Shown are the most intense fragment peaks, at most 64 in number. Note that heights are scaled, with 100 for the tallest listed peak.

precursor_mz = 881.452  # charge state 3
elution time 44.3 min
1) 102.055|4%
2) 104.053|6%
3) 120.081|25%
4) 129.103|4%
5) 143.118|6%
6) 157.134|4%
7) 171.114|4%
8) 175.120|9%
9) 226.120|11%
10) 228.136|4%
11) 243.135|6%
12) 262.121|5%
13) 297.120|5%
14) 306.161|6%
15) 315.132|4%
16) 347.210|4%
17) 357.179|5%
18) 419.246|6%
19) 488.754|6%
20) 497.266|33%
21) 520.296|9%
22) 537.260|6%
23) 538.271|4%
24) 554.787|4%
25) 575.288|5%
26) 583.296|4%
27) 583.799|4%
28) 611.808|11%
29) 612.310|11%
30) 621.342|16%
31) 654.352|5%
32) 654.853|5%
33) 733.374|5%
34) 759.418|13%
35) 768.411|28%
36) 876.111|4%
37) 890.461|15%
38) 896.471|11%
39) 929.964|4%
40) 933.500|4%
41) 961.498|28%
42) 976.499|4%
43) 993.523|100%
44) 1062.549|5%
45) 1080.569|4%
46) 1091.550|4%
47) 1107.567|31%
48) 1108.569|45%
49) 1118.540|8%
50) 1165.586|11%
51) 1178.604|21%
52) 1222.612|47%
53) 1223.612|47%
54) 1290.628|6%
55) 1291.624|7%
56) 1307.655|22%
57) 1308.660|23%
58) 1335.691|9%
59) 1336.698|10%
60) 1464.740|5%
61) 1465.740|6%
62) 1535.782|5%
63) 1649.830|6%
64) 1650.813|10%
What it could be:
  ALGDRFVMAFGGIEANPQFTTLMR (very high)
Calculated monoisotopic mass: 2641.3145 Da
Backbone bonds with an ion: 18 of 23
Fragment annotation:
- 102.055: Imm-E
- 104.053: Imm-M
- 120.081: Imm-F
- 143.118: int. LG-CO
- 157.134: a2
- 171.114: int. LG
- 175.120: y1
- 226.120: int. PQ
- 228.136: int. GGI
- 243.135: int. IE
- 262.121: int. FGG
- 297.120: int. EAN-H2O
- 306.161: y2
- 315.132: int. EAN
- 357.179: b4
- 419.246: y3
- 488.754: y8-NH3^2
- 497.266: y8^2
- 520.296: y4
- 554.787: b10^2
- 575.288: int. PQFTT
- 583.296: b11^2
- 583.799: b11^2 13C
- 611.808: b12^2
- 612.310: b12^2 13C
- 621.342: y5
- 759.418: b7
- 768.411: y6
- 890.461: b8
- 896.471: y7
- 933.500: a9
- 961.498: b9
- 976.499: y8-NH3
- 993.523: y8
- 1080.569: a10
- 1091.550: b10-NH3
- 1107.567: y9
- 1108.569: b10
- 1165.586: b11
- 1178.604: y10
- 1222.612: b12
- 1223.612: b12 13C
- 1290.628: y11-NH3
- 1291.624: y11-NH3 13C
- 1307.655: y11
- 1308.660: y11 13C
- 1335.691: b13
- 1336.698: b13 13C
- 1464.740: b14
- 1465.740: b14 13C
- 1535.782: b15
- 1649.830: b16

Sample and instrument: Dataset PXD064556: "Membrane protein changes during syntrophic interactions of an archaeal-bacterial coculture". Organisms in this study: Nitratidesulfovibrio vulgaris str. Hildenborough and Methanococcus maripaludis S2. Recorded for this sample: material: whole cells; medium: CCMA medium, anaerobic, 37 °C; time: stationary phase. Cleavage enzyme: trypsin. Instrument: Orbitrap Exploris 480 (fragmentation by HCD).